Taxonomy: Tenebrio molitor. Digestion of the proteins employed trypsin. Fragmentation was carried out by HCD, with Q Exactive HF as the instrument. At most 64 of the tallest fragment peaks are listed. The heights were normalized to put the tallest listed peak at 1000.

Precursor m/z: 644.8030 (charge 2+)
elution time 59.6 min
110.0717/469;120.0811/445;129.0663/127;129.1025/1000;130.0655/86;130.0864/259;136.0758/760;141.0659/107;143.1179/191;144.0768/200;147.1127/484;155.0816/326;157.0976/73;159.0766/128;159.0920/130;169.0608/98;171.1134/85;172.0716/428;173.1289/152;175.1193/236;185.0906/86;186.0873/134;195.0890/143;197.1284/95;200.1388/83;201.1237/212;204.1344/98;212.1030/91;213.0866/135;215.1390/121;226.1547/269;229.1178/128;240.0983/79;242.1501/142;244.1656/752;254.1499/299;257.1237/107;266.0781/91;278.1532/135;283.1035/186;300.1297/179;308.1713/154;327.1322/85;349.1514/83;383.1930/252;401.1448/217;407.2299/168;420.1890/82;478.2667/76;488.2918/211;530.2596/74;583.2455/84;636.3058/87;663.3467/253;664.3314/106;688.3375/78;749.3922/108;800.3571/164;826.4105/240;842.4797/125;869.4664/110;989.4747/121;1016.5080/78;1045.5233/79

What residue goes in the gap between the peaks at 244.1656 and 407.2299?
Observed 163.0643, residue mass 163.0633, matched to tyrosine (Y).

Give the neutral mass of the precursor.
It comes to 1287.591 Da, via (m/z − 1.00728) × 2.

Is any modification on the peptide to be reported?
Yes, report carbamylation on the N-terminus.

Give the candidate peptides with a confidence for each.
[Carbamyl]-QQYYGQAYPK
ID confidence: 90%

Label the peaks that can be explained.
147.1127: y1 +K | 244.1656: y2 +P | 407.2299: y3 +Y | 478.2667: y4 +A | 663.3467: y6 +GQ | 826.4105: y7 +Y | 989.4747: y8 +Y | 172.0716: b1 +[Carbamyl]-Q | 300.1297: b2 +Q | 129.1025: y1-18 | 130.0864: y1-17 | 226.1547: y2-18 | 283.1035: b2-17 | 144.0768: a1 | 257.1237: int(GQA) | 349.1514: int(YGQ) | 420.1890: int(YGQA) | 136.0758: imm(Y)

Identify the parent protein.
Uncharacterized protein (GEV33_014427, A0A8J6H608), residues 727 to 736; number of other genes with the same peptide: 1.

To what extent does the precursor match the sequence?
The mass error is +2.4 ppm, as the calculated m/z is 644.8015.

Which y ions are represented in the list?
y1, y2, y3, y4, y6, y7 and y8.

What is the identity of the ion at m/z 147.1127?
The identity of the m/z 147.1127 peak is y1: the last residue (K), charge 1+.